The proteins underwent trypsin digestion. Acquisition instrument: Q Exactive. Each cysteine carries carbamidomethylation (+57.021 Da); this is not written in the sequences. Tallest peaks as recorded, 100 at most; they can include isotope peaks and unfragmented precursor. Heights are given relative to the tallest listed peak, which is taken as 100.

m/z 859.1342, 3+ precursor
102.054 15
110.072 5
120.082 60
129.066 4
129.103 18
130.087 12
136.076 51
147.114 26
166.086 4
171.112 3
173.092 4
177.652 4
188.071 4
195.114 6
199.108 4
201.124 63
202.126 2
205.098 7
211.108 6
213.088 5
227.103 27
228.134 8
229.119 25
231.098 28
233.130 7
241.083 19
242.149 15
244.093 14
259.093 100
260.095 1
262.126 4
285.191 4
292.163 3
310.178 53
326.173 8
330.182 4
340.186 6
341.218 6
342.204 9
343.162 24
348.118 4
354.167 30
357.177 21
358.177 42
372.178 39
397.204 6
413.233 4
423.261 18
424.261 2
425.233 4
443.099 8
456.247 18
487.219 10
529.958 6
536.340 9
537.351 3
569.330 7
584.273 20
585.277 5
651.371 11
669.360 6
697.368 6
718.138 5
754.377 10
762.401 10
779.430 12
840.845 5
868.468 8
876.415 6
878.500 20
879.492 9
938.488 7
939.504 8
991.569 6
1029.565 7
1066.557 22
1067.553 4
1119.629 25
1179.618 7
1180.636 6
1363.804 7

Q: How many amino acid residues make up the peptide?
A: It contains 23 residues.

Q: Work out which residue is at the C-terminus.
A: Lysine [K].

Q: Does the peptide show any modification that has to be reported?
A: The answer is no.

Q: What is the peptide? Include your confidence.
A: EELFPPYPELGLAGALVQDLIYK
Certainty: 0.99
Lower-ranked matches: nothing close

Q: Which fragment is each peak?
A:
y1 147.114
y2 310.178
y3 423.261
y4 536.340
y5 651.371
y6 779.430
y7 878.500
b2 259.093
b3 372.178
b7 876.415
y1-18 129.103
y1-17 130.087
y2-18 292.163
y6-17 762.401
b2-18 241.083
b3-18 354.167
a1 102.054
a2 231.098
internal AG 129.066
internal LG 171.112
internal PP 195.114
internal PE-28 199.108
internal DL-28 201.124
internal PE 227.103
internal VQ 228.134
internal DL 229.119
internal GLA 242.149
internal QD 244.093
internal PEL 340.186
internal LVQ 341.218
internal DLI 342.204
internal VQD 343.162
internal QDL 357.177
internal PPY 358.177
internal LVQD 456.247
internal PYPE 487.219
internal PPYPE 584.273
imm. F 120.082
imm. Y 136.076
internal DL-28 isotope 202.126
b2 isotope 260.095
y3 isotope 424.261
internal PPYPE isotope 585.277